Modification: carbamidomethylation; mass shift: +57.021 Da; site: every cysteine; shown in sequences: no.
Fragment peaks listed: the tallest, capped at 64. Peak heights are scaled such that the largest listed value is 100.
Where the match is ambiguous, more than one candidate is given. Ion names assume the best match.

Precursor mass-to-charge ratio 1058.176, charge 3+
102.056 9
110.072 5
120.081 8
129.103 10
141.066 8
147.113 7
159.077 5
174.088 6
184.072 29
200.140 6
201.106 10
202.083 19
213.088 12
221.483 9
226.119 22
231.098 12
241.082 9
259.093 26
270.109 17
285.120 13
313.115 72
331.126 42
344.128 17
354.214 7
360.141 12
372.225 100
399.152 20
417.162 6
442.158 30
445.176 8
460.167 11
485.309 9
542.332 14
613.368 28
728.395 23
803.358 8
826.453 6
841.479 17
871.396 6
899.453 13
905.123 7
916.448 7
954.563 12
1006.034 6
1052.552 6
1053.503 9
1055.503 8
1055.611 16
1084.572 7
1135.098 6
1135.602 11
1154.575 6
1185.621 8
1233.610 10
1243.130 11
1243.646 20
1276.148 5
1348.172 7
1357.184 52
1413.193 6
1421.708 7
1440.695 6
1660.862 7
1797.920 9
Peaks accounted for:
- y1, 147.113
- y3, 372.225
- y4, 485.309
- y5, 542.332
- y6, 613.368
- y7, 728.395
- y8, 841.479
- y9, 954.563
- y10, 1055.611
- y15, 1660.862
- y16, 1797.920
- y16^2, 899.453
- y20^2, 1084.572
- y21^2, 1135.098
- y22^2, 1185.621
- y23^2, 1243.130
- y25^2, 1357.184
- y26^2, 1421.708
- b2, 202.083
- b3, 331.126
- b4, 460.167
- y1-H2O, 129.103
- y3-H2O, 354.214
- y25-H2O^2, 1348.172
- y26-NH3^2, 1413.193
- b2-H2O, 184.072
- b3-H2O, 313.115
- b4-H2O, 442.158
- a2, 174.088
- internal SA-H2O, 141.066
- internal SA, 159.077
- internal TE-H2O, 213.088
- internal PQ, 226.119
- internal TE, 231.098
- internal EE-H2O, 241.082
- internal EE, 259.093
- internal PMD, 344.128
- internal TEE, 360.141
- internal PMDT, 445.176
- immonium E, 102.056
- immonium H, 110.072
- immonium F, 120.081
- y21^2 isotope, 1135.602
Ranking:
  [Carbamyl]-GTEEPMDTTSAVIHSENFQTLLDAGLPQK, 0.99
Mods: carbamylation on the N-terminus
Formula: C135H214N36O50S
Species: Homo sapiens
Neutral mass: 3171.506 Da
Order not shown by the fragments: G1-T2, P5-M6, S10-I13, S15-Q19, P27-Q28

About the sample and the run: Sample species: Homo sapiens. Sample details: material: bladder tissue; method: LC-MS/MS, Q Exactive HF. Fragmented by HCD.